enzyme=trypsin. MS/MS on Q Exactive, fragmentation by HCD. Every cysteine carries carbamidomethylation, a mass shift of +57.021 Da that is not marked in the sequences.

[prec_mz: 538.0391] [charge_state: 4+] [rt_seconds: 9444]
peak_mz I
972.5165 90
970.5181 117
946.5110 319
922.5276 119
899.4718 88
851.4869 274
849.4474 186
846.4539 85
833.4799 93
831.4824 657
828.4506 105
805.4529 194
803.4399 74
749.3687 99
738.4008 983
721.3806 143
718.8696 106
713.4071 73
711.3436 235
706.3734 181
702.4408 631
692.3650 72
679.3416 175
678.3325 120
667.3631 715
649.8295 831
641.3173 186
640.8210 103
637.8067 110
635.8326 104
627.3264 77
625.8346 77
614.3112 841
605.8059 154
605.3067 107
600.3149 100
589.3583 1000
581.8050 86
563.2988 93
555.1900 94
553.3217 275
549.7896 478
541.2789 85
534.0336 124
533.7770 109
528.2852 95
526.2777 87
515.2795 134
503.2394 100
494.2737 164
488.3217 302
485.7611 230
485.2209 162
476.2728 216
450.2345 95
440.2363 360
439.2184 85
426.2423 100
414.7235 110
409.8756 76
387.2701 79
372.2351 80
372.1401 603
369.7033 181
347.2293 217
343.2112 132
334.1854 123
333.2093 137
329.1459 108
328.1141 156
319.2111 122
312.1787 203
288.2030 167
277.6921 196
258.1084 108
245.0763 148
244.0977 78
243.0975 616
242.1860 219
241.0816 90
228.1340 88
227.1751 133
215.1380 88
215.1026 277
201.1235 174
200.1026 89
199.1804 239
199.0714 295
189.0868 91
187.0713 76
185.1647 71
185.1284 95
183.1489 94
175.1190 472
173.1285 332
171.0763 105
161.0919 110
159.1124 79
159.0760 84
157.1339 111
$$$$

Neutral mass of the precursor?
2148.127 Da. Working: subtract the proton mass 1.00728 from the m/z, then multiply by 4.

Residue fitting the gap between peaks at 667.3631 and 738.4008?
A gap of 71.0377 fits alanine (A), residue mass 71.0371.

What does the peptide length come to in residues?
The peptide is 19 residues long.

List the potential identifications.
SRKPLMDAAQEAIANLQHR
Probability: 0.99
Other candidates: none in contention

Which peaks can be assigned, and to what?
175.1190 is y1; 312.1787 is y2; 440.2363 is y3; 553.3217 is y4; 667.3631 is y5; 334.1854 is y5^2; 738.4008 is y6; 369.7033 is y6^2; 851.4869 is y7; 426.2423 is y7^2; 922.5276 is y8; 625.8346 is y11^2; 718.8696 is y13^2; 372.2351 is b3; 713.4071 is b6; 828.4506 is b7; 414.7235 is b7^2; 899.4718 is b8; 970.5181 is b9; 485.7611 is b9^2; 549.7896 is b10^2; 614.3112 is b11^2; 409.8756 is b11^3; 649.8295 is b12^2; 706.3734 is b13^2; 721.3806 is y6-17; 581.8050 is y10-17^2; 541.2789 is b10-17^2; 605.3067 is b11-18^2; 605.8059 is b11-17^2; 640.8210 is b12-18^2; 641.3173 is b12-17^2; 846.4539 is b16-18^2; 533.7770 is precursor-17^4; 157.1339 is internal-AI-28; 159.0760 is internal-DA-28; 185.1284 is internal-AI; 187.0713 is internal-DA; 200.1026 is internal-AQ; 228.1340 is internal-NL; 258.1084 is internal-QE; 329.1459 is internal-AQE

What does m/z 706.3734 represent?
That peak, m/z 706.3734, is b13^2: the first 13 residues (SRKPLMDAAQEAI), charge 2+.

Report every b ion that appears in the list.
b3, b6, b7, b8, b9, b10, b11, b12 and b13.

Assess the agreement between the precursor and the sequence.
The theoretical value, m/z 538.0378, yields a relative error of +2.4 ppm.